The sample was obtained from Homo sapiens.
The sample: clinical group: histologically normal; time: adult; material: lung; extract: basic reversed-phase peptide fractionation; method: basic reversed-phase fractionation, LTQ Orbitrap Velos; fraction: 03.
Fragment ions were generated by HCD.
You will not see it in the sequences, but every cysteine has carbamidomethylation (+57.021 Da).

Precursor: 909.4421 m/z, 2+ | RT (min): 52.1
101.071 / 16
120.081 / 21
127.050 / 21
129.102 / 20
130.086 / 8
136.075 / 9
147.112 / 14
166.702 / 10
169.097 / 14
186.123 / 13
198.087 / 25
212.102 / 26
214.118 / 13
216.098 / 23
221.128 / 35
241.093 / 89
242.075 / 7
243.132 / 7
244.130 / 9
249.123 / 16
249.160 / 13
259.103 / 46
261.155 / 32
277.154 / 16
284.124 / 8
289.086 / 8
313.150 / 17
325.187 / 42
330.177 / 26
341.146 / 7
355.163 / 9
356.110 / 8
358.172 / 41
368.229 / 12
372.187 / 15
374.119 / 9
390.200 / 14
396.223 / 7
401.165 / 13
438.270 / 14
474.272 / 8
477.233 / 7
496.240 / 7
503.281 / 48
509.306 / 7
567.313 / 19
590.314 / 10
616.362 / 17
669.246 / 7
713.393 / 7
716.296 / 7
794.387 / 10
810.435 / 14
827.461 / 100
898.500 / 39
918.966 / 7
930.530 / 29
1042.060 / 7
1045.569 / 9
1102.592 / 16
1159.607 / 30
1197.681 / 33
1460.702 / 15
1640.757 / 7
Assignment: [Carbamyl]-TNVGDEGGFAPNILENK
Estimated probability: 99%
Error: +5.8 ppm; Share of listed intensity explained: 66%; Bond coverage: 12 of 16; Taxon: Homo sapiens; Observed mass: 1816.870 Da
Peaks accounted for: 120.081 Imm-F, 129.102 y_1-H2O, 130.086 y_1-NH3, 147.112 y_1, 169.097 internal AP, 186.123 internal NV-CO, 212.102 internal PN, 214.118 internal NV, 241.093 b_2-H2O, 242.075 b_2-NH3, 243.132 internal LE, 244.130 y_2-NH3, 259.103 b_2, 261.155 y_2, 325.187 internal PNI, 330.177 a_3, 341.146 b_3-NH3, 358.172 b_3, 372.187 y_3-H2O, 390.200 y_3, 396.223 internal APNI, 401.165 internal VGDE, 438.270 internal PNIL, 503.281 y_4, 567.313 internal PNILE, 616.362 y_5, 810.435 y_7-NH3, 827.461 y_7, 898.500 y_8, 1045.569 y_9, 1102.592 y_10, 1159.607 y_11, 1460.702 y_14